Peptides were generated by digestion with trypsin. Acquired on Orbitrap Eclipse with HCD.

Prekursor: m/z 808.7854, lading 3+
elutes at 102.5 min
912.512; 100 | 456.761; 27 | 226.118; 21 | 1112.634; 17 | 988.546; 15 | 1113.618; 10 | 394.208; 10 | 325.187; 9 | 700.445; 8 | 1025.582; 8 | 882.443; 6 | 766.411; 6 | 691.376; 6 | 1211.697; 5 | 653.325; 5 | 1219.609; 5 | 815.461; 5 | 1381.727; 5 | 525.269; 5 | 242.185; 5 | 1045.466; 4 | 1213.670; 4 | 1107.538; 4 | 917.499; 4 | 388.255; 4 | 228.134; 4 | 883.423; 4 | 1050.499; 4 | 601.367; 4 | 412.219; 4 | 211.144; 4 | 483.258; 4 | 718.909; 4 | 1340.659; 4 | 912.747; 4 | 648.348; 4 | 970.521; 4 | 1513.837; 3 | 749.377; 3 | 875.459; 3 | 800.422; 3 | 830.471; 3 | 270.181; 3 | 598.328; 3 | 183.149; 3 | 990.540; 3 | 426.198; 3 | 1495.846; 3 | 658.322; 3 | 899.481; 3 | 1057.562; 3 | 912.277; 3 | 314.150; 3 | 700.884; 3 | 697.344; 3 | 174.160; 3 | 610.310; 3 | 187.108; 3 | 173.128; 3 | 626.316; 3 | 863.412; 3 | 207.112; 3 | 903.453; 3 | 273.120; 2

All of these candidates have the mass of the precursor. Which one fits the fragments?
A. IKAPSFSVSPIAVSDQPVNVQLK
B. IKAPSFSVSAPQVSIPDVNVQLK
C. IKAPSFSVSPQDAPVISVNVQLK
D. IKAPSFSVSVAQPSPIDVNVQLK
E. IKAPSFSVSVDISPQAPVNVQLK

B, sequence IKAPSFSVSAPQVSIPDVNVQLK.

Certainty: 0.99
Annotation:
183.15: int. IP-CO
187.11: int. SV
211.14: int. IP
226.12: int. PQ
228.13: int. QV
242.19: b(2)+
325.19: int. PQV
388.26: y(3)+
412.22: int. PQVS
426.20: int. PDVN
456.76: y(8)++
525.27: int. PDVNV
598.33: b(12)-H2O++
601.37: y(5)+
648.35: b(13)-NH3++
653.33: int. PDVNVQ
691.38: b(14)-H2O++
718.91: y(13)++
815.46: y(7)+
830.47: b(8)+
912.51: y(8)+
917.50: b(9)+
970.52: b(10)-H2O+
988.55: b(10)+
1112.63: y(10)+
1211.70: y(11)+
1213.67: b(12)+